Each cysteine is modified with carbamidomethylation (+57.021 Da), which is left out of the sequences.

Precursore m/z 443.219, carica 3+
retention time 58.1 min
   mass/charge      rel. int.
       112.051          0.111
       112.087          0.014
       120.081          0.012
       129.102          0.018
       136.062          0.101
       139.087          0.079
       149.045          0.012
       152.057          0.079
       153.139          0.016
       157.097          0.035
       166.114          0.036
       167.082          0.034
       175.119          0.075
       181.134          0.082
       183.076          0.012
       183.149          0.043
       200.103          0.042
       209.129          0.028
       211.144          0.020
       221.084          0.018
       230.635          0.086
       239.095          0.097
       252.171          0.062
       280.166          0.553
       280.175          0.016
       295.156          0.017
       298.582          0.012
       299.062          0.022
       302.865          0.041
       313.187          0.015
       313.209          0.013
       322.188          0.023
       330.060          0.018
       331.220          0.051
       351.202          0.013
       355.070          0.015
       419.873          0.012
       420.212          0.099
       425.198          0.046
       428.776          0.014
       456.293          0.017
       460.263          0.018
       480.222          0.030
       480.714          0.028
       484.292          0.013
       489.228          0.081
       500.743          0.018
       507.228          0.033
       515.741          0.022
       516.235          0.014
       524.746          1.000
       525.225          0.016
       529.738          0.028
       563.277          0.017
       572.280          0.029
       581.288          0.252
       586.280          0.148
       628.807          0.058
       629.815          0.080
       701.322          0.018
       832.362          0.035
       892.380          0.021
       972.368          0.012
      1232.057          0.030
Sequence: S(-h2o)PLAQMEEERR
Conf.: 90%
Not ruled out: none found
Formula: C54H90N18O19S
Monoisotopic mass: 1326.6350 Da
Matched intensity: 71%
Bond coverage: 9 of 10
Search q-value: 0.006
Neutral mass: 1326.635 Da
Residues the ladder does not order: M6-E7
Peak labels:
y1	175.119
y2	331.220
y2 2+	166.114
y3	460.263
y3 2+	230.635
y4 2+	295.156
y6 2+	425.198
y7 2+	489.228
y8 2+	524.746
y9 2+	581.288
y10 2+	629.815
y10 3+	420.212
b2	167.082
b3	280.166
b4	351.202
y2-H2O	313.209
y4-NH3	572.280
y5-NH3	701.322
y6-NH3	832.362
y7-H2O 2+	480.222
y7-NH3 2+	480.714
y8-H2O 2+	515.741
y8-NH3 2+	516.235
a2	139.087
a3	252.171
internal PL-CO	183.149
internal AQ	200.103
internal PL	211.144
internal LAQ	313.187
immonium R-NH3	112.087

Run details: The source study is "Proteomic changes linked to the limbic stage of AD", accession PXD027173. Sample: Homo sapiens. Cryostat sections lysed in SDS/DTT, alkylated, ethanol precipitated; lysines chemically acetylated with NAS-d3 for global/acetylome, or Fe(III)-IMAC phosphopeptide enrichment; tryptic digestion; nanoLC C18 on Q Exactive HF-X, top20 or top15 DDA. Recorded for this sample: material: brain tissue, entorhinal cortex; clinical group: Alzheimer's disease (Braak stage III-IV); extract: Fe(III)-IMAC phosphopeptide enrichment. Proteolytic enzyme: trypsin. The fragmentation method was HCD.